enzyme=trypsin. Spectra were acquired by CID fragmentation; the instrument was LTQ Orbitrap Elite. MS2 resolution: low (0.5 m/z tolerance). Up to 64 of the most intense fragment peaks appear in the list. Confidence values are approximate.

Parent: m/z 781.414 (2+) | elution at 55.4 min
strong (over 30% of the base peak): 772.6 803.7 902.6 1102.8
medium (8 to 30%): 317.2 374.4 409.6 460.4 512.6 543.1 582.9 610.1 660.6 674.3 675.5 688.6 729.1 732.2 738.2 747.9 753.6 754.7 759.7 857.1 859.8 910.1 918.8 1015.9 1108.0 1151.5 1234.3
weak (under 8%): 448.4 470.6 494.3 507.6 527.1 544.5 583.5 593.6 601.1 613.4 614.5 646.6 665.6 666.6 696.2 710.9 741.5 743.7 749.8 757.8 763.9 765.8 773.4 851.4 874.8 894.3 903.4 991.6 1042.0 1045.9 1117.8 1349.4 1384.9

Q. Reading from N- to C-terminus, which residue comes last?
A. K (lysine).

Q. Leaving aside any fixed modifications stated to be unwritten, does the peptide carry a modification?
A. Yes, it has oxidation to kynurenine on W4.

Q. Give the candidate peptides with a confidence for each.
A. VLGW[Trp->Kynurenin]SIVDNEAGGLK
How sure: probable
Could also be: none

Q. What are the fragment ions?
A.
317.2: y3
374.4: y4
460.4: b4
543.1: y11-H2O++
660.6: b6
675.5: y13++
688.6: y7
732.2: y14++
741.5: b7-H2O
759.7: b7
772.6: precursor-H2O++
803.7: y8
874.8: b8
902.6: y9
1015.9: y10
1102.8: y11
1117.8: b10

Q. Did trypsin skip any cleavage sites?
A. It has none.

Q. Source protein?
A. Probable pterin-4-alpha-carbinolamine dehydratase, chloroplastic (ATP1, Q9LU63), residues 126 to 140 (other genes whose proteins hold it: 1).

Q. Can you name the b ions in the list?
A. b4, b6, b7, b8 and b10.